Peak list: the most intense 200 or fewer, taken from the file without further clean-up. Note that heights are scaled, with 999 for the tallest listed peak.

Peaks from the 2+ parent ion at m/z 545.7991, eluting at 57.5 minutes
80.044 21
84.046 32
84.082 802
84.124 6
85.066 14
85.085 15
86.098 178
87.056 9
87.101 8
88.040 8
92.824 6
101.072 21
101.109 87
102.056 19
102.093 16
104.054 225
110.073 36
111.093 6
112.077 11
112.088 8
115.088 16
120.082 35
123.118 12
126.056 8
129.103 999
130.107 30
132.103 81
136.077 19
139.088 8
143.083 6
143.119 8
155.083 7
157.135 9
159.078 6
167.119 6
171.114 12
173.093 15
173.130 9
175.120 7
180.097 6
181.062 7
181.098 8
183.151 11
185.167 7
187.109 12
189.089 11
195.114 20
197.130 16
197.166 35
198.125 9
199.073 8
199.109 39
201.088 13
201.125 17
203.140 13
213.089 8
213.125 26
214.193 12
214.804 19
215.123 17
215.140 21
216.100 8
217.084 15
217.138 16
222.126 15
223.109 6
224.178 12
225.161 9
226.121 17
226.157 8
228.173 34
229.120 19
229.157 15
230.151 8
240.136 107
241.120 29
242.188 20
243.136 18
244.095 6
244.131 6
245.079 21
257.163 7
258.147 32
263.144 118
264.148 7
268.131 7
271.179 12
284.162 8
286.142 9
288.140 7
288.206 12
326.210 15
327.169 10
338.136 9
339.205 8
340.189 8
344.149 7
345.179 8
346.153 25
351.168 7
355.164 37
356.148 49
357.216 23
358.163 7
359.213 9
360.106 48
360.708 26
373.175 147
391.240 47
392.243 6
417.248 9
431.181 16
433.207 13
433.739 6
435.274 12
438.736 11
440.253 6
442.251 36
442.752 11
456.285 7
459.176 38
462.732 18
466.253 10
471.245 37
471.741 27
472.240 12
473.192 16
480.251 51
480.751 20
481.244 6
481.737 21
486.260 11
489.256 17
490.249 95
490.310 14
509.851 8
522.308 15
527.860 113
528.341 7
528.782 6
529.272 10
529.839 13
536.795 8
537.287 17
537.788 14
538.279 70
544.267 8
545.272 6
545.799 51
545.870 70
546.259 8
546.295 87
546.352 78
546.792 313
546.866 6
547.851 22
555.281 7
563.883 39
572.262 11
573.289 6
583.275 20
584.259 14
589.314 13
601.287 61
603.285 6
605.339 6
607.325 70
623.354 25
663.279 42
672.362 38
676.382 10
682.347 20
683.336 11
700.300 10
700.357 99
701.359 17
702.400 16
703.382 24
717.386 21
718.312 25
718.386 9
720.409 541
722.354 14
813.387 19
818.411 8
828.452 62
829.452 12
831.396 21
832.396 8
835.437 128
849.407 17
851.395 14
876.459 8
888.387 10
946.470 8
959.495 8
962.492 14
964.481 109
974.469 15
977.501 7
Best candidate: KLDEDVKMI (99%)
Explained intensity: 35% | Bond coverage: 8 of 8 | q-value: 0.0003 | From protein: Nuclear transcription factor Y subunit gamma (NFYC, Q13952)
Peak identities: {"84.082": "imm(K-NH3)", "104.054": "imm(M)", "86.098": "imm(L/I)", "263.144": "y2", "700.357": "b6", "101.109": "a1", "132.103": "y1", "828.452": "b7", "601.287": "b5", "545.799": "precursor²⁺", "480.251": "b8²⁺", "360.106": "int. DED", "391.240": "y3", "459.176": "int. DEDV", "672.362": "a6", "471.245": "b8-H2O²⁺", "84.046": "imm(E-H2O)", "471.741": "b8-NH3²⁺", "357.216": "b3", "831.396": "y7-H2O", "682.347": "b6-H2O", "583.275": "b5-H2O", "242.188": "b2", "480.751": "b8²⁺ M+1", "102.056": "imm(E)", "701.359": "b6 M+1", "849.407": "y7", "537.287": "precursor-NH3²⁺", "473.192": "int. LDED", "85.085": "imm(K-NH3) M+1", "584.259": "b5-NH3", "490.310": "y4", "962.492": "y8", "537.788": "precursor-NH3²⁺ M+1", "224.178": "b2-H2O", "214.193": "a2", "472.240": "int. EDVK", "829.452": "b7 M+1", "683.336": "b6-NH3", "486.260": "b4", "359.213": "int. VKM", "225.161": "b2-NH3", "87.101": "imm(L/I) M+1", "959.495": "b8", "339.205": "b3-H2O", "340.189": "b3-NH3", "536.795": "precursor-H2O²⁺", "88.040": "imm(D)", "832.396": "y7-H2O M+1", "358.163": "int. LDE", "344.149": "int. EDV", "264.148": "y2 M+1", "605.339": "y5", "573.289": "a5", "392.243": "y3 M+1"}

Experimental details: The material is from Homo sapiens. Proteolytic digestion was not part of the sample preparation. MS instrument: Q Exactive HF | fragmentation: HCD.